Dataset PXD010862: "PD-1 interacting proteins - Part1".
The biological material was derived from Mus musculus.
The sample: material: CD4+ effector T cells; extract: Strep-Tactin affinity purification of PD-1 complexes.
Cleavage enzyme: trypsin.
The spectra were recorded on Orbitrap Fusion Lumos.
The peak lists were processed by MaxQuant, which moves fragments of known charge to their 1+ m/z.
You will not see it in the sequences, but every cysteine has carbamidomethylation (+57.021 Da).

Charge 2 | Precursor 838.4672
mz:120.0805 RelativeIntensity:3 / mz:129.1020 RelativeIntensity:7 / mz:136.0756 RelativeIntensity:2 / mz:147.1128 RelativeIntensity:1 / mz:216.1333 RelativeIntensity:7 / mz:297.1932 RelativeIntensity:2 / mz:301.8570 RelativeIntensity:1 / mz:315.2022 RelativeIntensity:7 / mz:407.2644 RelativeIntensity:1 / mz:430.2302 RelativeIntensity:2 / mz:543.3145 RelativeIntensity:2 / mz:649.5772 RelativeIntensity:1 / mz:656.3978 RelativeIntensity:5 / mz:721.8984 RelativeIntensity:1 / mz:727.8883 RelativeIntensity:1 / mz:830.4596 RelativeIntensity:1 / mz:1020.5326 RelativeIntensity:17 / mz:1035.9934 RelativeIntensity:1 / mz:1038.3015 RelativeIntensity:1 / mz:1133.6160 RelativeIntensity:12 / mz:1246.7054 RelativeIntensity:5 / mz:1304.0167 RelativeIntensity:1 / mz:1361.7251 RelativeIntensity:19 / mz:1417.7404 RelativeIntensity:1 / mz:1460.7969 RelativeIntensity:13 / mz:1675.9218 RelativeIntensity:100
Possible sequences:
1. SKVDLLNQEIEFLK 0.99
PTMs: none; Chemical formula: C76H126N18O24; Theoretical neutral mass: 1674.9192 Da; Error: +0.4 ppm; Explained intensity: 95%; Cleavages seen: 7 of 13; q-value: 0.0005; Species: Homo sapiens; Precursor neutral mass: 1674.920 Da; Peptide ends: one end was not made by the enzyme
Peak assignments: immonium F = 120.0805, y1-H2O+ = 129.1020, y1+ = 147.1128, b2+ = 216.1333, b3-H2O+ = 297.1932, b3+ = 315.2022, y3+ = 407.2644, b4+ = 430.2302, b5+ = 543.3145, b6+ = 656.3978, y12-H2O++ = 721.8984, y8+ = 1020.5326, y9+ = 1133.6160, y10+ = 1246.7054, y11+ = 1361.7251, y12+ = 1460.7969, precursor+ = 1675.9218